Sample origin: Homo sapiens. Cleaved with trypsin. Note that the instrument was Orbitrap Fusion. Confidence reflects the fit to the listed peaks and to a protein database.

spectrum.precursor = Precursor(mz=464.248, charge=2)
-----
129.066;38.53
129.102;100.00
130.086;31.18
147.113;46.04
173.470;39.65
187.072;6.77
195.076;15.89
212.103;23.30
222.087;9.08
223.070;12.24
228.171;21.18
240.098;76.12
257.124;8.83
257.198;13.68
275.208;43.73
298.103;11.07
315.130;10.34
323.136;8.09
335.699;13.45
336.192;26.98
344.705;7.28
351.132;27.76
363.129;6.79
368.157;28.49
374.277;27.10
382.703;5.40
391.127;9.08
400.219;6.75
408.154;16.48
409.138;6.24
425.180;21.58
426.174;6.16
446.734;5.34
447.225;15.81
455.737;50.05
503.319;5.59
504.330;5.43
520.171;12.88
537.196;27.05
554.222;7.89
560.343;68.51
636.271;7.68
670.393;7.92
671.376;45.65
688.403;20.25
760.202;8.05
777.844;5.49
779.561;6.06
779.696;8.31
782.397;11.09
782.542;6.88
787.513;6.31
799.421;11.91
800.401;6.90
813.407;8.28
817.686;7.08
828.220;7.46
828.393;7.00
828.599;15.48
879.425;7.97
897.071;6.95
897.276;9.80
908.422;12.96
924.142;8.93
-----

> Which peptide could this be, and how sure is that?
QQE[-18.0106]GGIVSK 0.90

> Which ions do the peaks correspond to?
129.102 is y1-H2O; 130.086 is y1-NH3; 147.113 is y1; 240.098 is b2-NH3; 257.124 is b2; 336.192 is y7(2+); 351.132 is b3-NH3; 368.157 is b3; 400.219 is y8(2+); 408.154 is b4-NH3; 425.180 is b4; 455.737 is precursor-NH3(2+); 503.319 is y5; 560.343 is y6; 671.376 is y7; 782.397 is y8-NH3; 799.421 is y8